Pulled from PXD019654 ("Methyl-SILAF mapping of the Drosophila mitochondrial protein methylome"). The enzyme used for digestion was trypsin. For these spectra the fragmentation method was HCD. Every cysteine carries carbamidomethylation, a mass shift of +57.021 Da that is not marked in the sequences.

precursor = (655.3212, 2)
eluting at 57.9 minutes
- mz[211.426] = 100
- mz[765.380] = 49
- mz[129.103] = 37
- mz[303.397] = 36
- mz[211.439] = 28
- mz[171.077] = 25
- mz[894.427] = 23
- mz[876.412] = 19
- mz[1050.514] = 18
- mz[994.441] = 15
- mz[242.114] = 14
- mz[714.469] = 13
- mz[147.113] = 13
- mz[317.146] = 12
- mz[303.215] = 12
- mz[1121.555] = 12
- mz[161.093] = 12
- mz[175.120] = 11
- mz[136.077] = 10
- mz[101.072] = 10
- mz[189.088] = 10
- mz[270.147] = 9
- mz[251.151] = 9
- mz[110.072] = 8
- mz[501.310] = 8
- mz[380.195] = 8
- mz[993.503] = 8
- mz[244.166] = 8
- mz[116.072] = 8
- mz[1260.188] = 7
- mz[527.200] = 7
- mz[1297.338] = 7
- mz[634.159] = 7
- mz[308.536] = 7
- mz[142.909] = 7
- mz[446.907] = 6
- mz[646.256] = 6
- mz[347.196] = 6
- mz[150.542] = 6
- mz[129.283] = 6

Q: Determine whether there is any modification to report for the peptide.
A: None.

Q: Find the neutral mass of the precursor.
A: Applying (m/z − 1.00728) × 2 yields 1308.628 Da.

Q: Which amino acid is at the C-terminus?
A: It is lysine (K).

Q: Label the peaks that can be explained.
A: 147.113 y1 +K | 347.196 y3 +AE | 765.380 y7 | 894.427 y8 +E | 993.503 y9 +V | 1050.514 y10 +G | 1121.555 y11 +A | 189.088 b2 +ST | 317.146 b4 +AG | 129.103 y1-H2O | 876.412 y8-H2O | 171.077 b2-H2O | 242.114 b3-H2O | 161.093 a2 | 136.077 imm(Y)

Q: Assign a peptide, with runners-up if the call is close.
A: STAGVEPTGYAEK - very strong

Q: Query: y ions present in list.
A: y1, y3, y7, y8, y9, y10 and y11.

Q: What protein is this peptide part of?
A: Electron transfer flavoprotein-ubiquinone oxidoreductase (Etf-QO, Q7JWF1), residues 414 to 426.